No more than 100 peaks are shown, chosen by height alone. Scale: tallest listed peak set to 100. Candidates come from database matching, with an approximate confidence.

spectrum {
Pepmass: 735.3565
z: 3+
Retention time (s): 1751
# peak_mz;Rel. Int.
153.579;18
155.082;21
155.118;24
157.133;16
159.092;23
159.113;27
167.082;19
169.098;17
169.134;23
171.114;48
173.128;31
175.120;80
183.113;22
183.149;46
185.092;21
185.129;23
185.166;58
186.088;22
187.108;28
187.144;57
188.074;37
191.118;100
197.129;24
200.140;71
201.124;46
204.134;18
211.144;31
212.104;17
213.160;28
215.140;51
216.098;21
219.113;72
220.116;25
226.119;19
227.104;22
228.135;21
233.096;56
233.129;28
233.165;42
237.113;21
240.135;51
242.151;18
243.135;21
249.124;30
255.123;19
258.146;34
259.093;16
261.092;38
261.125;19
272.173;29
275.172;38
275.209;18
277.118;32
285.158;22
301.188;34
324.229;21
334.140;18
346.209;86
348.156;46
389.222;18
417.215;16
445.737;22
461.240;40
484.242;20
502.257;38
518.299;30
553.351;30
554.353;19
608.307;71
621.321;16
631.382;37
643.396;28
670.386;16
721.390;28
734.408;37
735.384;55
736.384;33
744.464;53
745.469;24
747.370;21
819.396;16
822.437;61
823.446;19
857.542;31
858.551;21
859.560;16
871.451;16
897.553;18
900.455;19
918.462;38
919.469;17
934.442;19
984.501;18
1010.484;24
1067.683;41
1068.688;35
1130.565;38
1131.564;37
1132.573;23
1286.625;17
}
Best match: (+27.99)-KHHAPYGVFEGMTIFDAGAK
Confidence in the match: 0.70
Observed mass: 2203.048 Da
Explained peaks: y3 at 275.172 | y4 at 346.209 | y5 at 461.240 | y6 at 608.307 | y7 at 721.390 | y8 at 822.437 | y10 at 1010.484 | y12 at 1286.625 | b4 at 502.257 | b7 at 819.396 | b8 at 918.462 | y2-H2O at 200.140 | y2-NH3 at 201.124 | y3-NH3 at 258.146 | b4-H2O at 484.242 | b8-H2O at 900.455 | y8 iso1 at 823.446 | b8 iso1 at 919.469

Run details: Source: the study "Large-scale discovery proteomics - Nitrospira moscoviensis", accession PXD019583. The sample was sourced from Nitrospira moscoviensis. Experimental condition: strain: M-1; genome: NZ_CP011801.1; material: cells; medium: NOB mineral salts medium with nitrite; setting: membrane bioreactor, steady state; extract: membrane protein fraction (DDM solubilised). Protease used: trypsin. Tandem mass spectra were obtained on Q Exactive.